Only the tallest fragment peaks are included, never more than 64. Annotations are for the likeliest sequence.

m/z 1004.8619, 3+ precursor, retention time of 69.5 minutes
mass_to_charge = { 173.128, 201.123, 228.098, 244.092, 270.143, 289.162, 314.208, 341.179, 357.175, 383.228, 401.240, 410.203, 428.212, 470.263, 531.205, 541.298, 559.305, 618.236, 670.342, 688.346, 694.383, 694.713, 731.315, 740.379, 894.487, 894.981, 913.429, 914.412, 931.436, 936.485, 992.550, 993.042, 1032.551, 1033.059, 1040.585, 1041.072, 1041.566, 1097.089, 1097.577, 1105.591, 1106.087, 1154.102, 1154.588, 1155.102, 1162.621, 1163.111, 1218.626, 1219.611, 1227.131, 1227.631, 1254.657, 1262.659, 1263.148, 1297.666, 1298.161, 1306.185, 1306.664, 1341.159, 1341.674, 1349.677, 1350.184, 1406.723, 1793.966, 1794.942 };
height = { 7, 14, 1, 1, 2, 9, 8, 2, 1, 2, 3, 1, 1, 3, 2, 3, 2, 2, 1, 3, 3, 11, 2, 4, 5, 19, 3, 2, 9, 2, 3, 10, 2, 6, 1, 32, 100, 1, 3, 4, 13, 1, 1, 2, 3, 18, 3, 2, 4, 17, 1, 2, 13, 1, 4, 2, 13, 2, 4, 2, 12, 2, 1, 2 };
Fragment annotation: y(2) +NR (289.162), y(8) (936.485), y(12)^2+ (740.379), y(15)^2+ +PLV (894.981), y(17)^2+ +PV (993.042), y(18)^2+ +P (1041.566), y(19)^2+ +E (1106.087), y(20)^2+ +N (1163.111), y(21)^2+ +E (1227.631), y(22)^2+ +A (1263.148), y(23)^2+ +S (1306.664), y(24)^2+ +S (1350.184), y(25)^2+ +L (1406.723), b(2) +SL (201.123), b(3) +L (314.208), b(4) +S (401.240), b(6) +SA (559.305), b(7) +E (688.346), b(9) +NE (931.436), y(18)-NH3^2+ (1033.059), y(19)-H2O^2+ (1097.089), y(19)-NH3^2+ (1097.577), y(20)-H2O^2+ (1154.102), y(20)-NH3^2+ (1154.588), y(21)-H2O^2+ (1218.626), y(23)-H2O^2+ (1297.666), y(23)-NH3^2+ (1298.161), y(24)-NH3^2+ (1341.674), b(4)-H2O (383.228), b(5)-H2O (470.263), b(6)-H2O (541.298), b(7)-H2O (670.342), b(9)-H2O (913.429), b(9)-NH3 (914.412), a(2) (173.128), internal EN (244.092)
Leading candidate: SLLSSAENEPPVPLVSNWRPPQPIN(deam)NR
Chance of being right: 65%
Also possible: SLLSSAENEPPVPLVSNWRPPQ(deam)PINNR - 20%
Protein: Carbonic anhydrase 3 (CA3, P07451)
Organism: Homo sapiens
Measured neutral mass: 3011.564 Da

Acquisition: Source organism: Homo sapiens. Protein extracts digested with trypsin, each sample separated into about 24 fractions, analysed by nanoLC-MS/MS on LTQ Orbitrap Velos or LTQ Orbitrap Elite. Digestion: trypsin. Fragmentation type: HCD.